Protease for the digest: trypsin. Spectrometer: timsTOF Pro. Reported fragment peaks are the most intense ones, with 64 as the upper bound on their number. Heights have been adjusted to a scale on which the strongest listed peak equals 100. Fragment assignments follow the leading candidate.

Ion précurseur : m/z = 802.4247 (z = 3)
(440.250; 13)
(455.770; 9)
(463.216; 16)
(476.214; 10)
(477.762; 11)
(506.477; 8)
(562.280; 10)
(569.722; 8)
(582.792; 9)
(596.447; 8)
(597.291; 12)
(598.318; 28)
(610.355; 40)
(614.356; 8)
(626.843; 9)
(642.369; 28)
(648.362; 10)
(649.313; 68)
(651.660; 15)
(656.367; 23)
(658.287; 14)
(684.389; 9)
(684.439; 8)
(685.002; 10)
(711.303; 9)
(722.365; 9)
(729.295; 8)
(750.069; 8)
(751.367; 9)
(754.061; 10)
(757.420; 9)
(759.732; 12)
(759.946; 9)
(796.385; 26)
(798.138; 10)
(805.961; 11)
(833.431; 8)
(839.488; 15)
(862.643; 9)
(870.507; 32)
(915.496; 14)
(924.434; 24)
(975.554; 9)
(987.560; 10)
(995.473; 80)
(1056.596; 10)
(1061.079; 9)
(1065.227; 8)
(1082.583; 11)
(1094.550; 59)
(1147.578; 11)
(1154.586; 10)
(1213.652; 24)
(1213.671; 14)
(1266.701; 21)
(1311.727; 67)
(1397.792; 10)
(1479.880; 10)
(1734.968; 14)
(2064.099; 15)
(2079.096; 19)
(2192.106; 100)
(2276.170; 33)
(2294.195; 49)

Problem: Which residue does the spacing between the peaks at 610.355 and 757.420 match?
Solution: Gap 147.065: phenylalanine (F), residue mass 147.068.

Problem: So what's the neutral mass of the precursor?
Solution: Using (m/z − 1.00728) × 3, the mass is 2404.252 Da.

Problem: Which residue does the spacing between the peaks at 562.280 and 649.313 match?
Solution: The observed gap, 87.033, agrees with the residue mass of serine (S), 87.032.

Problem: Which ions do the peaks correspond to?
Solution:
463.22	y5
562.28	y6 +V
649.31	y7 +S
796.39	y8 +F
924.43	y9 +Q
995.47	y10 +A
1094.55	y11 +V
759.73	y22^3
440.25	b4
610.36	b6 +GL
757.42	b7 +F
870.51	b8 +L
1311.73	b12
656.37	b12^2
598.32	b11-17^2

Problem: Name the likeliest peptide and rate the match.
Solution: KDPVGLFLLDNVVAQFSVDGSGK
ID confidence: 0.99
Not ruled out: nothing close